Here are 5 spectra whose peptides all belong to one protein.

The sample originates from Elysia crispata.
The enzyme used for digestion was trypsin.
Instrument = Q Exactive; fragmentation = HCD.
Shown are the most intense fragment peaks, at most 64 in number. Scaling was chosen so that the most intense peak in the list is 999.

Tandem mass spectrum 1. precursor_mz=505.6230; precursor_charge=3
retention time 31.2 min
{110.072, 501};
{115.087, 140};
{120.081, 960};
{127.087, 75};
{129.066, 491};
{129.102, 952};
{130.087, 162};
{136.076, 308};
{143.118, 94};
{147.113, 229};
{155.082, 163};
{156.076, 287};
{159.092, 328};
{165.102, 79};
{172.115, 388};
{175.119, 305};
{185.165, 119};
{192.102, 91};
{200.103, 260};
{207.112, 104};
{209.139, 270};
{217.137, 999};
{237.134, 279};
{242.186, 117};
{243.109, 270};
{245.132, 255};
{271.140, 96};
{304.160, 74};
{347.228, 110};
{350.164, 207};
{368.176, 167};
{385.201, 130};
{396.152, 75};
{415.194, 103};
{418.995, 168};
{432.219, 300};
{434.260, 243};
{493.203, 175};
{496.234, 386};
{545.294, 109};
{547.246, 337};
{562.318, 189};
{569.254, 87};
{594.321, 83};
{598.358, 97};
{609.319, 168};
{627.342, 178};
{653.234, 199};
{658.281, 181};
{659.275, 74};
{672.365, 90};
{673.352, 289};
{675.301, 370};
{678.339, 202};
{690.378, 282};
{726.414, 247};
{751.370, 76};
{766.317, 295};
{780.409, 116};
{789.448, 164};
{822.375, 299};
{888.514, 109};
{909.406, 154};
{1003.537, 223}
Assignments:
147.113 → y1
347.228 → y3
434.260 → y4
562.318 → y5
690.378 → y6
789.448 → y7
888.514 → y8
1003.537 → y9
129.066 → b2
200.103 → b3
271.140 → b4
627.342 → b7
726.414 → b8
129.102 → y1-18
130.087 → y1-17
242.186 → y2-18
545.294 → y5-17
672.365 → y6-18
673.352 → y6-17
Sequence: GAAALKDVVQQSSLK
Assignment confidence: near certain, 99%
Competing matches: none
Probably mixed in: HVMQLSFQDQER (3+), giving y1 175.119, b2 237.134, y2 304.160, b3 368.176, y3 432.219, b4 496.234, y4 547.246, b5 609.319, y5 675.301, y6 822.375, y7 909.406

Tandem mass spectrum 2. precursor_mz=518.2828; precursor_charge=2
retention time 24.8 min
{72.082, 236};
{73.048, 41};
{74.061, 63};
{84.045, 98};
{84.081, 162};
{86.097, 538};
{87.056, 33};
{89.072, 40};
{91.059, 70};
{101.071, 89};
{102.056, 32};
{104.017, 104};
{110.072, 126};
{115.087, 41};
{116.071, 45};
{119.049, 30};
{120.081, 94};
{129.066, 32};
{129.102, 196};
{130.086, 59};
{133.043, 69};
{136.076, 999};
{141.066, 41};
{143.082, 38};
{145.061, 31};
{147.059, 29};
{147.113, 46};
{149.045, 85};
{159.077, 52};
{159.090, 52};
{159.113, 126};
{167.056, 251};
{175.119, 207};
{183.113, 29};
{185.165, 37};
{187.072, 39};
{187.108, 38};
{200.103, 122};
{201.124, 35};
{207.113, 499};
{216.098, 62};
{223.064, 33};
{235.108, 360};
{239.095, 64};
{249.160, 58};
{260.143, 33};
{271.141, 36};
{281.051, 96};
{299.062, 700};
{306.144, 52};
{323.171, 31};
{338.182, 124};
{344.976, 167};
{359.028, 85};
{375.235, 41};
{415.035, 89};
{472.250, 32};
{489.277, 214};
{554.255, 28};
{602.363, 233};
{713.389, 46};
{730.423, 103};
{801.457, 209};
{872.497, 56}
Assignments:
175.119 → y1
375.235 → y3
489.277 → y4
602.363 → y5
730.423 → y6
801.457 → y7
872.497 → y8
235.108 → b2
306.144 → b3
472.250 → y4-17
713.389 → y6-17
207.113 → a2
115.087 → AA-28 internal
143.082 → AA internal
183.113 → SL-18 internal
200.103 → AQ internal
201.124 → SL internal
271.141 → AAQ internal
84.045 → Q-17 immonium
86.097 → L/I immonium
87.056 → N immonium
101.071 → Q immonium
136.076 → Y immonium
Sequence: YAAQINSLR
Assignment confidence: near certain, 99%
Competing matches: none

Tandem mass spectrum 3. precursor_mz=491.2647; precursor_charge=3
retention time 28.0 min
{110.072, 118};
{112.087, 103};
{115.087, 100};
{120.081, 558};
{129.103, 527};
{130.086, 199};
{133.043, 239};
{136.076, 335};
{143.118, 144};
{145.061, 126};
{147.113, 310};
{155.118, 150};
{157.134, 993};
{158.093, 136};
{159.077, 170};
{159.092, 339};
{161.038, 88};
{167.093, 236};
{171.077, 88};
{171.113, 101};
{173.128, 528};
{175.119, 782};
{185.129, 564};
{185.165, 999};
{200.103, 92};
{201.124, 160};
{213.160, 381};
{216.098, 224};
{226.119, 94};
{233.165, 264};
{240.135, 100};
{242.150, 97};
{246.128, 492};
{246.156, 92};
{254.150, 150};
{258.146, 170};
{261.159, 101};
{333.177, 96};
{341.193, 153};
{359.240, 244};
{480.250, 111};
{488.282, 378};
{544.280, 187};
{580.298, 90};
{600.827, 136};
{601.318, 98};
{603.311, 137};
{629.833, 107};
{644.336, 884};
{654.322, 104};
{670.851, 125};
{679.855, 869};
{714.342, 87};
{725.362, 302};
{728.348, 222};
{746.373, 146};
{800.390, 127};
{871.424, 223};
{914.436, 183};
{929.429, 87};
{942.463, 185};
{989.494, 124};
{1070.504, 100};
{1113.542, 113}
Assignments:
175.119 → y1
246.156 → y2
359.240 → y3
488.282 → y4
603.311 → y5
480.250 → y8^2
544.280 → y9^2
600.827 → y10^2
644.336 → y11^2
679.855 → y12^2
185.129 → b2
1113.542 → b10
158.093 → y1-17
871.424 → y7-17
942.463 → y8-17
670.851 → y12-18^2
254.150 → b3-18
157.134 → a2
159.077 → AS internal
173.128 → SL-28 internal
200.103 → QA internal
201.124 → SL internal
242.150 → LQ internal
112.087 → R-17 immonium
Sequence: IASLQAERDELAR
Assignment confidence: near certain, 99%
Competing matches: none

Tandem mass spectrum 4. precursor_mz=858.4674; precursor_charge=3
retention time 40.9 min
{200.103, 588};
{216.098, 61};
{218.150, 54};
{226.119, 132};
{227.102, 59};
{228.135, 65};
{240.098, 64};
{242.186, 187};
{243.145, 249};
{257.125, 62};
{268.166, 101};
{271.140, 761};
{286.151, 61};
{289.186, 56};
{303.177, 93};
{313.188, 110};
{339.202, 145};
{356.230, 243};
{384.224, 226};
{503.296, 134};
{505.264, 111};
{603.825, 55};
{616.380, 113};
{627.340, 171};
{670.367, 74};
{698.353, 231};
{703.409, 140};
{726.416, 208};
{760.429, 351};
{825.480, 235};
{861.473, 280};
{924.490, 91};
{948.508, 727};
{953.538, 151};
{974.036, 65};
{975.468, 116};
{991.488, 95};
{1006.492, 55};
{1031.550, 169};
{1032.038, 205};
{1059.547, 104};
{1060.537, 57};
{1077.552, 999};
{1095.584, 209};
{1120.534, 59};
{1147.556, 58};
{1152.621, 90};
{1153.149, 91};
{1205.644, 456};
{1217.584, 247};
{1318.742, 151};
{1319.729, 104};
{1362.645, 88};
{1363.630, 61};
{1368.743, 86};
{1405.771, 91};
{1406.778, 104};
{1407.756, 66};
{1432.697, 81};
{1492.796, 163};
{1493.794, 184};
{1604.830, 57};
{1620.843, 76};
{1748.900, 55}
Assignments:
303.177 → y2
503.296 → y4
616.380 → y5
703.409 → y6
760.429 → y7
861.473 → y8
948.508 → y9
1077.552 → y10
1205.644 → y11
1318.742 → y12
1405.771 → y13
1492.796 → y14
1620.843 → y15
1748.900 → y16
924.490 → y17^2
974.036 → y18^2
1031.550 → y19^2
1095.584 → y20^2
200.103 → b3
271.140 → b4
384.224 → b5
627.340 → b7
726.416 → b8
825.480 → b9
953.538 → b10
1368.743 → b14
286.151 → y2-17
243.145 → y4-18^2
1059.547 → y10-18
1060.537 → y10-17
356.230 → a5
216.098 → QS internal
228.135 → VQ internal
242.186 → LK internal
257.125 → QQ internal
1406.778 → y13 isotope
1493.794 → y14 isotope
Sequence: GAAALKDVVQQSSLKESTGSLTVQR
Assignment confidence: near certain, 99%
Competing matches: none

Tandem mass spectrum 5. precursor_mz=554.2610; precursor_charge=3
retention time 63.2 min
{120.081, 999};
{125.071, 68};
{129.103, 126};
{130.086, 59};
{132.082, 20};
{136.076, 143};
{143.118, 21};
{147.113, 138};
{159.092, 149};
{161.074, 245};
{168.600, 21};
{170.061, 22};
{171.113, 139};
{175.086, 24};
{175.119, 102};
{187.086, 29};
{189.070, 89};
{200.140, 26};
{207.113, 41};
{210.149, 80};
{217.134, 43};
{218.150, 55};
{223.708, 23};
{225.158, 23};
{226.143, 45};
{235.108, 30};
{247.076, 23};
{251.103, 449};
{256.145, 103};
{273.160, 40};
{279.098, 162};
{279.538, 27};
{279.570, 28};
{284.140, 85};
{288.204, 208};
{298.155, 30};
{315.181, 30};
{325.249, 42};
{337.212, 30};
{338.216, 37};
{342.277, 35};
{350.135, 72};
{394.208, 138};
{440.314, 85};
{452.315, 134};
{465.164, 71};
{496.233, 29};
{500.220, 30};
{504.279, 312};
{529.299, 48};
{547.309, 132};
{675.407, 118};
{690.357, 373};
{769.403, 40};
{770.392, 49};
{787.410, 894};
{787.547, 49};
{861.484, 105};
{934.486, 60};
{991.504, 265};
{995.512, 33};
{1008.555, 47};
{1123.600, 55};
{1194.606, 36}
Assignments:
147.113 → y1
218.150 → y2
547.309 → y5
675.407 → y6
861.484 → y7
1008.555 → y8
1194.606 → y10
189.070 → b2
129.103 → y1-18
130.086 → y1-17
200.140 → y2-18
529.299 → y5-18
161.074 → a2
350.135 → DYA internal
465.164 → DYAD internal
120.081 → F immonium
136.076 → Y immonium
159.092 → W immonium
Sequence: GMDYADFWKSELAK
Assignment confidence: near certain, 99%
Competing matches: none

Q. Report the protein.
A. Uncharacterized protein (RRG08_050156, A0AAE1ADZ3).

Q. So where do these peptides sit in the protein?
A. GMDYADFWKSELAK (119-132), YAAQINSLR (156-164), IASLQAERDELAR (202-214), GAAALKDVVQQSSLK (292-306), GAAALKDVVQQSSLKESTGSLTVQR (292-316).

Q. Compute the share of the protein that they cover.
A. Sequence coverage is 14% (61 of 430 residues).